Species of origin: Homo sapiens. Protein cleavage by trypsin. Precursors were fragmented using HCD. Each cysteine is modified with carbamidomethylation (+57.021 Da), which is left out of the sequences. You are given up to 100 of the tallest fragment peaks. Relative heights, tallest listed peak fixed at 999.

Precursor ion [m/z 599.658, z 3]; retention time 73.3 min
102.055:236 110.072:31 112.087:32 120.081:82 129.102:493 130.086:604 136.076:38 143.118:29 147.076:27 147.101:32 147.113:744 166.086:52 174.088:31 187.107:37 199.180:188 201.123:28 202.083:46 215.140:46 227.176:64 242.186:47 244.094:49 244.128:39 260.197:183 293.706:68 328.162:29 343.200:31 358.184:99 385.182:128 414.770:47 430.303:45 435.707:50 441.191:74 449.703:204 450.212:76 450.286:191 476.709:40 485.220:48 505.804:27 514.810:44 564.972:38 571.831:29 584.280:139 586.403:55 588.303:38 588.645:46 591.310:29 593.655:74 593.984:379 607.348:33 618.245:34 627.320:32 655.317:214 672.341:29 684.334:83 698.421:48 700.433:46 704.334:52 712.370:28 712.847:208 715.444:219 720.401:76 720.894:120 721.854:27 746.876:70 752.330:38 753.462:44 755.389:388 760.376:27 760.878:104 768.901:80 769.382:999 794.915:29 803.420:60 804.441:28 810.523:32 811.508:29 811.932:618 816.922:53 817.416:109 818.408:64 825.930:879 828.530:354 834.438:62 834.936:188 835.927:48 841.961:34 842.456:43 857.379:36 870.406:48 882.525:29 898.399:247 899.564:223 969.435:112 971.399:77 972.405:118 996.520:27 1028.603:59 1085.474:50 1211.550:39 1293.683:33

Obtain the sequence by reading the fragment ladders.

With m/z 599.658 and charge 3+, the precursor has a neutral mass of 1795.952 Da.

With water plus a proton (19.018) as the starting point, the y ladder from the C-terminus reads:
y1 147.113: +128.095 = K
y2 260.197: +113.084 = L/I
y4 430.303: +170.106 = tentatively A + V, or G + L/I, order unknown
y5 586.403: +156.100 = R
y6 715.444: +129.041 = E
y7 828.530: +113.086 = L/I
y8 899.564: +71.034 = A
y9 1028.603: +129.039 = E
End of the y ladder to MH+: 768.36 = a stretch that the mass alone does not identify

b-ion series, N-terminus onward, starting at 1.007 (a proton):
b2 202.083: +201.076 = tentatively N + S, order unknown
b3 358.184: +156.101 = R
b5 584.280: +226.096 = tentatively E + P, order unknown
b6 655.317: +71.037 = A
b8 898.399: +243.082 = tentatively D + Q, or E + N, or G + W, order unknown
b9 969.435: +71.036 = A
b11 1211.550: +242.115 = tentatively E + L/I, or N + Q, order unknown

Joining the ladders at b 655.317 and y 1028.603: 114.05 = N

From these steps alone: [201.076]R[226.096]ANEALER[170.106]LK. L stands for leucine or isoleucine, which have the same mass.

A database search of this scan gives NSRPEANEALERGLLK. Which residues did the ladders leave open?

NS weighs 201.075, for the gap of 201.076.
PE weighs 226.095, for the gap of 226.096.
GL weighs 170.106, for the gap of 170.106.
Whole peptide: calculated 1795.954 Da, measured 1795.952.

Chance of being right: 99%
Peak labels: 147.113: y1 | 260.197: y2 | 430.303: y4 | 586.403: y5 | 293.706: y5²⁺ | 715.444: y6 | 828.530: y7 | 414.770: y7²⁺ | 899.564: y8 | 450.286: y8²⁺ | 1028.603: y9 | 514.810: y9²⁺ | 571.831: y10²⁺ | 607.348: y11²⁺ | 720.401: y13²⁺ | 841.961: y15²⁺ | 202.083: b2 | 358.184: b3 | 584.280: b5 | 655.317: b6 | 328.162: b6²⁺ | 385.182: b7²⁺ | 898.399: b8 | 449.703: b8²⁺ | 969.435: b9 | 485.220: b9²⁺ | 1211.550: b11 | 684.334: b12²⁺ | 712.847: b13²⁺ | 769.382: b14²⁺ | 825.930: b15²⁺ | 129.102: y1-H2O | 130.086: y1-NH3 | 242.186: y2-H2O | 698.421: y6-NH3 | 810.523: y7-H2O | 811.508: y7-NH3 | 505.804: y9-H2O²⁺ | 752.330: b7-NH3 | 441.191: b8-NH3²⁺ | 476.709: b9-NH3²⁺ | 704.334: b13-NH3²⁺ | 760.376: b14-H2O²⁺ | 760.878: b14-NH3²⁺ | 816.922: b15-H2O²⁺ | 817.416: b15-NH3²⁺ | 174.088: a2 | 627.320: a6 | 870.406: a8 | 593.655: parent-H2O³⁺ | 593.984: parent-NH3³⁺ | 199.180: internal LL-CO | 227.176: internal LL | 244.094: internal NE | 102.055: immonium E | 112.087: immonium R-NH3 | 842.456: y15²⁺ M+1